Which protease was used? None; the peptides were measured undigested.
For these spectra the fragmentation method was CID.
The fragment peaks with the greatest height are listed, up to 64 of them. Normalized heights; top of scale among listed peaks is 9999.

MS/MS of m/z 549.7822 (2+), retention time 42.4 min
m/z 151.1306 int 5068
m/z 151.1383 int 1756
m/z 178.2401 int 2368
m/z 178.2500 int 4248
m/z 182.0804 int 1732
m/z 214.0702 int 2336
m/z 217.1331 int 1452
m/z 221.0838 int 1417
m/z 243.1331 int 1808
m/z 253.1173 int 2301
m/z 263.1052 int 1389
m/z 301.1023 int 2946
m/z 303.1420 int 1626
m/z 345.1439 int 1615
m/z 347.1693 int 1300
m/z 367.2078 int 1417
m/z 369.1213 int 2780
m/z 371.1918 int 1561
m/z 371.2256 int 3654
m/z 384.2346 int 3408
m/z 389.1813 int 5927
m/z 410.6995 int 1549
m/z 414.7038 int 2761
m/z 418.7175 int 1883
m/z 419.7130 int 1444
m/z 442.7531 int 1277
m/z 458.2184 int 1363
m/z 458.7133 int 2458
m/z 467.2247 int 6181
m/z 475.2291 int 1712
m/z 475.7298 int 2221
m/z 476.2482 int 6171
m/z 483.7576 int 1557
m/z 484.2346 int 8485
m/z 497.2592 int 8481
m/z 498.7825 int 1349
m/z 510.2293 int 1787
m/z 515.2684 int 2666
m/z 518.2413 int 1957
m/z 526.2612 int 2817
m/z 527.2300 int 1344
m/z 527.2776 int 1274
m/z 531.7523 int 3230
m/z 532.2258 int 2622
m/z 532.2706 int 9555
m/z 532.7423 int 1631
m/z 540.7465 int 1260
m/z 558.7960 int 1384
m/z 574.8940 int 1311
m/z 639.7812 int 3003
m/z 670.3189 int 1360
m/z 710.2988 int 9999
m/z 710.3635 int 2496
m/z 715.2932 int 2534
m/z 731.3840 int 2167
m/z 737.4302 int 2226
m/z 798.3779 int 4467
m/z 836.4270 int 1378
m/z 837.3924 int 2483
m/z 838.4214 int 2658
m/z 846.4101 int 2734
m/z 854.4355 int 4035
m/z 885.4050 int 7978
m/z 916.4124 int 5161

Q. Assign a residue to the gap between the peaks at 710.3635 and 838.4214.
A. They sit 128.0579 apart, and that matches glutamine (Q) (residue mass 128.0586).

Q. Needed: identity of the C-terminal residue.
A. L/I (leucine or isoleucine).

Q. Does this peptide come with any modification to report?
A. No reportable modification.

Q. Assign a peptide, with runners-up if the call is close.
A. FPTVQHQEL [99%]

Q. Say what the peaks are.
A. {"a2": 217.13, "y2-H2O": 243.13, "b6-NH3++": 347.17, "y3-H2O": 371.19, "y7-H2O++": 418.72, "b7++": 419.71, "b8-H2O++": 475.23, "y8++": 476.25, "b8++": 484.23, "y4": 526.26, "b6": 710.36, "y7-H2O": 836.43, "b7": 838.42, "y7": 854.44}